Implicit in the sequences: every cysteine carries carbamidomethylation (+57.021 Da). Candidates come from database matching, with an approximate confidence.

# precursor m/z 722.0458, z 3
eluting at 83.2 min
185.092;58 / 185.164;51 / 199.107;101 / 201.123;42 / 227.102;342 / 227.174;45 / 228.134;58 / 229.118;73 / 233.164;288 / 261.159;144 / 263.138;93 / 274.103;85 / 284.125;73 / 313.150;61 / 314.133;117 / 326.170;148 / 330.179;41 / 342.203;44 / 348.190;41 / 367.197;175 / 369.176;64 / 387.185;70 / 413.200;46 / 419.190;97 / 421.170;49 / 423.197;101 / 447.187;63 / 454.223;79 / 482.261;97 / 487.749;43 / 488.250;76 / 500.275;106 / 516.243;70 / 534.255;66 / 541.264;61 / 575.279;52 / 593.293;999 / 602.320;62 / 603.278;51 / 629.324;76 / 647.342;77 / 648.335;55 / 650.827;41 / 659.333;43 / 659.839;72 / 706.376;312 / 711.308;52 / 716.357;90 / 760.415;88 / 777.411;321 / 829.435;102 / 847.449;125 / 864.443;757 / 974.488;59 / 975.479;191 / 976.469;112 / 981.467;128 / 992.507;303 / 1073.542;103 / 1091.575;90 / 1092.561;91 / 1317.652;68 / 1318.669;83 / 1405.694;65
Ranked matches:
  LFSADLLSPEVQSALPEGYK (confidence 99%)
Formula: C99H154N22O32
Calculated mass: 2163.1100 Da
Mass error: +2.6 ppm
Explained intensity: 81%
Bond coverage: 13 of 19
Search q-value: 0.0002
Organism: Sordaria macrospora
Cleavage: one end was not made by the enzyme
Peak assignments:
185.092;58 SP internal / 185.164;51 ? / 199.107;101 PE-CO internal / 201.123;42 LS internal / 227.102;342 PE internal / 227.174;45 LL internal / 228.134;58 VQ internal / 229.118;73 DL internal / 233.164;288 a2 / 261.159;144 b2 / 263.138;93 ? / 274.103;85 SAD internal / 284.125;73 PEG internal / 313.150;61 ? / 314.133;117 SPE internal / 326.170;148 PEV internal / 330.179;41 b3-H2O / 342.203;44 DLL internal / 348.190;41 b3 / 367.197;175 y3 / 369.176;64 ? / 387.185;70 SADL internal / 413.200;46 SPEV internal / 419.190;97 ? / 421.170;49 FSAD internal / 423.197;101 ? / 447.187;63 PEGY internal / 454.223;79 ? / 482.261;97 ? / 487.749;43 y9-H2O++ / 488.250;76 y9-NH3++ / 500.275;106 ? / 516.243;70 b5-H2O / 534.255;66 b5 / 541.264;61 PEVQS internal / 575.279;52 y5-H2O / 593.293;999 y5 / 602.320;62 ? / 603.278;51 ? / 629.324;76 b6-H2O / 647.342;77 b6 / 648.335;55 ? / 650.827;41 y12-NH3++ / 659.333;43 y12++ / 659.839;72 ? / 706.376;312 y6 / 711.308;52 ? / 716.357;90 parent-NH3+++ / 760.415;88 b7 / 777.411;321 y7 / 829.435;102 b8-H2O / 847.449;125 b8 / 864.443;757 y8 / 974.488;59 y9-H2O / 975.479;191 y9-NH3 / 976.469;112 ? / 981.467;128 ? / 992.507;303 y9 / 1073.542;103 b10 / 1091.575;90 y10 / 1092.561;91 ? / 1317.652;68 y12 / 1318.669;83 ? / 1405.694;65 ?

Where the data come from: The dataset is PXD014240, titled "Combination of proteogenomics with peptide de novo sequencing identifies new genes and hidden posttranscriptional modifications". The biological material was derived from Sordaria macrospora. The sample: strain: R19027 (wild type); genotype: wild type; genome: PRJNA391581; material: mycelium; time: 7 days; medium: BMM liquid medium; method: trypsin digestion, pH 8. Protease used: trypsin.